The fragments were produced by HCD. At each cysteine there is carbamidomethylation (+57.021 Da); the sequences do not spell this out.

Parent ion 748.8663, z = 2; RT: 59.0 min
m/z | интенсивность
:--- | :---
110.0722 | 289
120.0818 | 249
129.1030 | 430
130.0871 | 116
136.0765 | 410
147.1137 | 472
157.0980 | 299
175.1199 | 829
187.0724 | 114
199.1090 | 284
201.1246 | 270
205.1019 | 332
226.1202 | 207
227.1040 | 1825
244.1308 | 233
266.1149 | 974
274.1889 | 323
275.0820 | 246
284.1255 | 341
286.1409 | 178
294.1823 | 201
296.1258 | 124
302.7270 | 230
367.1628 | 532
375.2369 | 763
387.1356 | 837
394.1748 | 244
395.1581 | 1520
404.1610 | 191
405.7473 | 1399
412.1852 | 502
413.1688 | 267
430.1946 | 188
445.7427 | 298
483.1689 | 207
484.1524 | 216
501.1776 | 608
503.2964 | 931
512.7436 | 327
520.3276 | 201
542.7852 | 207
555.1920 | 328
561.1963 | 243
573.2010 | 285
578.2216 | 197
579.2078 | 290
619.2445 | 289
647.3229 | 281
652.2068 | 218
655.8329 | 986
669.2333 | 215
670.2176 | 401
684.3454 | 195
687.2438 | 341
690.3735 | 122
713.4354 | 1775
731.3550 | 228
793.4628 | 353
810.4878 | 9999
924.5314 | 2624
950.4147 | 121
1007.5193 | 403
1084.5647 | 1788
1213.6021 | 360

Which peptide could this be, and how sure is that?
{"EGPECNPPIQTVR": 0.99}

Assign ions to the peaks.
ion	m/z
y7	810.4878
y8	924.5314
int(PE)	227.1040
y9	1084.5647
y6	713.4354
b4-H2O	395.1581
y7^2	405.7473
y11^2	655.8329
b3-H2O	266.1149
y4	503.2964
int(PEC)	387.1356
y1	175.1199
y3	375.2369
int(PECN)	501.1776
b6-NH3	670.2176
y10	1213.6021
y7-NH3	793.4628
b3	284.1255
b6	687.2438
b5-H2O	555.1920
y2	274.1889
b5	573.2010
int(PE-CO)	199.1090
y11-NH3^2	647.3229
int(TV)	201.1246
b4	413.1688
int(CN)	275.0820
b6-H2O	669.2333
y9^2	542.7852
y12^2	684.3454
b2	187.0724

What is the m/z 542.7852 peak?
m/z 542.7852, ion y9^2, the last 9 residues (CNPPIQTVR), charge 2+.